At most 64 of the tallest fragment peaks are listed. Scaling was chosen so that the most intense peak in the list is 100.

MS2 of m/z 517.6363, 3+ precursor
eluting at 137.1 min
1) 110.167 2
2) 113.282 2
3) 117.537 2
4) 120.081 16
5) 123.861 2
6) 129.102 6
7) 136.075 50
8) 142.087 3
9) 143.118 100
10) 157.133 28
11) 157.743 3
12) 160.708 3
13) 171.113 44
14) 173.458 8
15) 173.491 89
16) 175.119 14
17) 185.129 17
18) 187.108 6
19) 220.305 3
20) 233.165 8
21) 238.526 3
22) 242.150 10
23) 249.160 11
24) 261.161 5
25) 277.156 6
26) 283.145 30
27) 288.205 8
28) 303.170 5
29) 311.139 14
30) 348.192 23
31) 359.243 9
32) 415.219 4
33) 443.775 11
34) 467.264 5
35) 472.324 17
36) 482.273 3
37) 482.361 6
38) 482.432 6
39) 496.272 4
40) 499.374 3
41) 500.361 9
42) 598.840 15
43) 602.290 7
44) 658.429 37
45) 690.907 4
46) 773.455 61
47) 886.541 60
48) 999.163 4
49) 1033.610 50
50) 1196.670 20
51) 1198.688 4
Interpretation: AVALYFIDK(cm)LALR, medium, 75%
Annotation: 120.08 imm(F), 136.08 imm(Y), 143.12 a2+, 157.13 AL-CO internal, 171.11 b2+, 175.12 y1+, 185.13 AL internal, 233.17 FI-CO internal, 242.15 b3+, 249.16 LY-CO internal, 261.16 FI internal, 277.16 LY internal, 283.15 YF-CO internal, 288.21 y2+, 311.14 YF internal, 348.19 ALY internal, 359.24 y3+, 415.22 IDK(cm) internal, 443.78 y7++, 472.32 y4+, 598.84 y9++, 658.43 y5+, 690.91 y11++, 773.46 y6+, 886.54 y7+, 1033.61 y8+, 1196.67 y9+

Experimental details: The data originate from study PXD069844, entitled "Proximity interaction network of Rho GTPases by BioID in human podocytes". Origin (species): Homo sapiens. Sample details: material: immortalized podocytes, streptavidin pulldown. For digestion, trypsin was used. Instrument used: Orbitrap Fusion.